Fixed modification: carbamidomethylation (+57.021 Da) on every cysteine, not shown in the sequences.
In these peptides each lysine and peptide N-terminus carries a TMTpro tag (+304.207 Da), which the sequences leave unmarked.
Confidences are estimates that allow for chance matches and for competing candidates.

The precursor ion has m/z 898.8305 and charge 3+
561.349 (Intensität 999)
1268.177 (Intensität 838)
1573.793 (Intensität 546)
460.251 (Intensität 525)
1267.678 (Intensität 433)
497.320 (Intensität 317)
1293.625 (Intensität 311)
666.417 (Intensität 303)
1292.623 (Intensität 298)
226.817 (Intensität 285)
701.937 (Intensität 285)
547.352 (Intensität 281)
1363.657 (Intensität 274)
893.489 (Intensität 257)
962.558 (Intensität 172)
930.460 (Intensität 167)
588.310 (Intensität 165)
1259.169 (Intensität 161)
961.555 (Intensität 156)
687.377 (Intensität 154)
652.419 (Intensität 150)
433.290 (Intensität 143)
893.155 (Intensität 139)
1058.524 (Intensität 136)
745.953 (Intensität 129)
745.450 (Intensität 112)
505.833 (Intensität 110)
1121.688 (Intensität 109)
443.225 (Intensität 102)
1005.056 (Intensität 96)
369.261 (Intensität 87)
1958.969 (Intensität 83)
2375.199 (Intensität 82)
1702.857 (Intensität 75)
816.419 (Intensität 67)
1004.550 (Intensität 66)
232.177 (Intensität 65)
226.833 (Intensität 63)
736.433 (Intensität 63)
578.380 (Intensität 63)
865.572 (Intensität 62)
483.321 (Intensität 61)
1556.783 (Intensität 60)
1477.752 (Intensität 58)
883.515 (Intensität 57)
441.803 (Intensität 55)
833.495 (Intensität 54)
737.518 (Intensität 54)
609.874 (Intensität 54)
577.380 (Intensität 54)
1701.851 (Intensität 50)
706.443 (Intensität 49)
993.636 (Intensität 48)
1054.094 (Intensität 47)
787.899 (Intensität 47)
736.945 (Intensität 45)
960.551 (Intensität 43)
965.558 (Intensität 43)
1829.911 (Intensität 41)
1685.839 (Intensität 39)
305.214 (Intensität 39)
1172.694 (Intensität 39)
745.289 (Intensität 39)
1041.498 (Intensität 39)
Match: KQQQPLASFQNEVQPSTR 99%
Molecular formula: C105[13C]14H194N30[15N]4O36
Intensity explained: 63%
Backbone bonds with an ion: 14 of 17
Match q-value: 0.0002
Neutral mass: 2693.470 Da
Fragment matches:
561.349 (Intensität 999) (b(4)++)
1268.177 (Intensität 838) (unassigned)
1573.793 (Intensität 546) (y(14)+)
460.251 (Intensität 525) (y(4)+)
1267.678 (Intensität 433) (unassigned)
497.320 (Intensität 317) (b(3)++)
1293.625 (Intensität 311) (y(11)+ isotope)
666.417 (Intensität 303) (b(6)++)
1292.623 (Intensität 298) (y(11)+)
226.817 (Intensität 285) (unassigned)
701.937 (Intensität 285) (b(7)++)
547.352 (Intensität 281) (unassigned)
1363.657 (Intensität 274) (y(12)+)
893.489 (Intensität 257) (parent-NH3+++ isotope)
962.558 (Intensität 172) (unassigned)
930.460 (Intensität 167) (y(8)+)
588.310 (Intensität 165) (y(5)+)
1259.169 (Intensität 161) (unassigned)
961.555 (Intensität 156) (unassigned)
687.377 (Intensität 154) (y(6)+)
652.419 (Intensität 150) (unassigned)
433.290 (Intensität 143) (b(2)++)
893.155 (Intensität 139) (parent-NH3+++)
1058.524 (Intensität 136) (y(9)+)
745.953 (Intensität 129) (b(8)++ isotope)
745.450 (Intensität 112) (b(8)++)
505.833 (Intensität 110) (unassigned)
1121.688 (Intensität 109) (b(4)+)
443.225 (Intensität 102) (y(4)-NH3+)
1005.056 (Intensität 96) (b(12)++ isotope)
369.261 (Intensität 87) (b(1)++)
1958.969 (Intensität 83) (unassigned)
2375.199 (Intensität 82) (unassigned)
1702.857 (Intensität 75) (y(15)+ isotope)
816.419 (Intensität 67) (y(7)+)
1004.550 (Intensität 66) (b(12)++)
232.177 (Intensität 65) (unassigned)
226.833 (Intensität 63) (unassigned)
736.433 (Intensität 63) (unassigned)
578.380 (Intensität 63) (unassigned)
865.572 (Intensität 62) (b(2)+)
483.321 (Intensität 61) (unassigned)
1556.783 (Intensität 60) (unassigned)
1477.752 (Intensität 58) (unassigned)
883.515 (Intensität 57) (unassigned)
441.803 (Intensität 55) (unassigned)
833.495 (Intensität 54) (unassigned)
737.518 (Intensität 54) (b(1)+)
609.874 (Intensität 54) (b(5)++)
577.380 (Intensität 54) (unassigned)
1701.851 (Intensität 50) (y(15)+)
706.443 (Intensität 49) (unassigned)
993.636 (Intensität 48) (b(3)+)
1054.094 (Intensität 47) (b(13)++)
787.899 (Intensität 47) (unassigned)
736.945 (Intensität 45) (b(8)-NH3++)
960.551 (Intensität 43) (unassigned)
965.558 (Intensität 43) (unassigned)
1829.911 (Intensität 41) (y(16)+)
1685.839 (Intensität 39) (unassigned)
305.214 (Intensität 39) (cleaved tag)
1172.694 (Intensität 39) (unassigned)
745.289 (Intensität 39) (unassigned)
1041.498 (Intensität 39) (y(9)-NH3+)

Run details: Protease for the digest: trypsin. Instrument: Orbitrap Fusion Lumos.